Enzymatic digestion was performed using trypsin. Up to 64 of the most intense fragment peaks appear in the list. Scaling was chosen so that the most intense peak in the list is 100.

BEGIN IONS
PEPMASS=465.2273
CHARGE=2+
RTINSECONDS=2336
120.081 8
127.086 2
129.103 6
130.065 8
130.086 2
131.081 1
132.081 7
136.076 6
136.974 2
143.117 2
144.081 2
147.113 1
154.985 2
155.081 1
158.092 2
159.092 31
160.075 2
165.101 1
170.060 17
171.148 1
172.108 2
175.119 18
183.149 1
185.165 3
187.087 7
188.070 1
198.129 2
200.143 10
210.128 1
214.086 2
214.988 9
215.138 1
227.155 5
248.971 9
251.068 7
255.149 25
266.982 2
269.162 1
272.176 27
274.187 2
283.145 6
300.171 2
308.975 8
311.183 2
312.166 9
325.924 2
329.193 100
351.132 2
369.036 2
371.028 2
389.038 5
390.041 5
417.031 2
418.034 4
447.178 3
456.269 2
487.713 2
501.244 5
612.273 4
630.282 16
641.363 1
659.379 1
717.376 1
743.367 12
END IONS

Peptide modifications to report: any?
None.

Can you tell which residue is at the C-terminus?
The residue is arginine (R).

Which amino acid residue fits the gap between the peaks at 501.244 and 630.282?
The observed gap, 129.038, agrees with the residue mass of glutamate (E), 129.043.

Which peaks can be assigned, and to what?
175.119 → y1 +R
329.193 → y3 +PG
501.244 → y5 +GD
630.282 → y6 +E
743.367 → y7 +L
300.171 → b2 +WL
158.092 → y1-NH3
311.183 → y3-H2O
312.166 → y3-NH3
612.273 → y6-H2O
272.176 → a2
127.086 → internal PG-CO
155.081 → internal PG
159.092 → imm(W)

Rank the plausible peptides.
- WLEGDPGR	0.99

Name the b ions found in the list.
b2.

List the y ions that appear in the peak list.
y1, y3, y5, y6 and y7.

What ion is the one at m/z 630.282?
m/z 630.282 is assigned as y6, that is, the last 6 residues (EGDPGR), charge 1+.